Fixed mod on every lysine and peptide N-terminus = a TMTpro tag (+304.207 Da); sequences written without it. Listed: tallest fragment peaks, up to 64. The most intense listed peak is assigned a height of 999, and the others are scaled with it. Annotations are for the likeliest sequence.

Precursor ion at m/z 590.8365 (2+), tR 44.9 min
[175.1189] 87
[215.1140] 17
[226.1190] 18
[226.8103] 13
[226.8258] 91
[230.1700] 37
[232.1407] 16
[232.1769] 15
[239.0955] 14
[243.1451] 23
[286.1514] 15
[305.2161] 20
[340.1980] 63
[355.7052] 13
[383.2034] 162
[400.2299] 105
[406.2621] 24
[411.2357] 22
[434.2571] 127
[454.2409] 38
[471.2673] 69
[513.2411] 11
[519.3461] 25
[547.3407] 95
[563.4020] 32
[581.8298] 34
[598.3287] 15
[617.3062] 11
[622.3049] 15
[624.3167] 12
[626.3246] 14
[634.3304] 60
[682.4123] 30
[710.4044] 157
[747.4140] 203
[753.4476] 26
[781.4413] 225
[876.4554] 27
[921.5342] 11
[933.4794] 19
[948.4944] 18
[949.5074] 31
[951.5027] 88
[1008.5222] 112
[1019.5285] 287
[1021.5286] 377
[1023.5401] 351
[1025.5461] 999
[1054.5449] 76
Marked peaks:
y_1+ 175.1189
y_2-NH3+ 215.1140
int. PAG 226.1190
y_2+ 232.1407
y_3-NH3+ 286.1514
whole tag 305.2161
y_4-NH3+ 383.2034
y_4+ 400.2299
a_1+ 406.2621
b_1+ 434.2571
y_5-NH3+ 454.2409
y_5+ 471.2673
a_2+ 519.3461
b_2+ 547.3407
p-H2O++ 581.8298
y_6-NH3+ 617.3062
y_6+ 634.3304
a_3+ 682.4123
b_3+ 710.4044
y_7+ 747.4140
a_4+ 753.4476
b_4+ 781.4413
Possible sequences:
1) EIYAPAGR | very high, 99%
Modified residues: only the fixed ones
Molecular formula: C47[13C]7H86N12[15N]2O15
Theoretical neutral mass: 1179.6573 Da
Matched intensity: 36%
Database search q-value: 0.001
Neutral mass: 1179.658 Da
Residues the ladder does not order: P5-A6

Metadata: Digest: trypsin. Instrument of acquisition: Orbitrap Fusion Lumos.